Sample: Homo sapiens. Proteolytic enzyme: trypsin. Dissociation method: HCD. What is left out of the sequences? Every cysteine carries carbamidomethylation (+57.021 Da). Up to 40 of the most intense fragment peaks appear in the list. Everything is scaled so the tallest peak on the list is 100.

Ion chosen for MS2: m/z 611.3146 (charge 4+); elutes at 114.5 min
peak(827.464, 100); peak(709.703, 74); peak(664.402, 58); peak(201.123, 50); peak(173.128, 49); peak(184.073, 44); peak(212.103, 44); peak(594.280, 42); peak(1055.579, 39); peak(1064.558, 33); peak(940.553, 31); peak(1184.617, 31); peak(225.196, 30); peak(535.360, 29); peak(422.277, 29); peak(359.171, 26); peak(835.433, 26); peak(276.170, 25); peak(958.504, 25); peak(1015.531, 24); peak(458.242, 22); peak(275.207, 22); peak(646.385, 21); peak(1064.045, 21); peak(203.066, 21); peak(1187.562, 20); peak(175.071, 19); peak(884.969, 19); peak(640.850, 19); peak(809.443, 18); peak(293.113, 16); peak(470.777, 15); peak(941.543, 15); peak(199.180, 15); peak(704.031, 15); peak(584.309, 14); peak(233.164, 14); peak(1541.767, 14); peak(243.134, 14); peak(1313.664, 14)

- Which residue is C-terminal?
  The residue is lysine (K).

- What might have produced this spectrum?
  ISDPNFVKDLEEDLYELFKK
P(correct): 0.99

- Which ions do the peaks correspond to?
  275.207 [y2] | 422.277 [y3] | 535.360 [y4] | 664.402 [y5] | 827.464 [y6] | 940.553 [y7] | 470.777 [y7 2+] | 1055.579 [y8] | 1184.617 [y9] | 1313.664 [y10] | 1541.767 [y12] | 835.433 [y13 2+] | 884.969 [y14 2+] | 958.504 [y15 2+] | 1015.531 [y16 2+] | 1064.045 [y17 2+] | 709.703 [y17 3+] | 201.123 [b2] | 646.385 [y5-H2O] | 173.128 [a2] | 175.071 [internal SD-CO] | 203.066 [internal SD] | 212.103 [internal PN] | 243.134 [internal LE] | 276.170 [internal FK] | 293.113 [internal YE] | 359.171 [internal PNF] | 458.242 [internal PNFV]

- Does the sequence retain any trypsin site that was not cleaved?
  After K8 and K19; 2 in total.

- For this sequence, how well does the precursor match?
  -3.0 ppm, based on a calculated m/z of 611.3164.

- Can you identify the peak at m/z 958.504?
  m/z 958.504 = y15 2+; the last 15 residues (FVKDLEEDLYELFKK), charge 2+.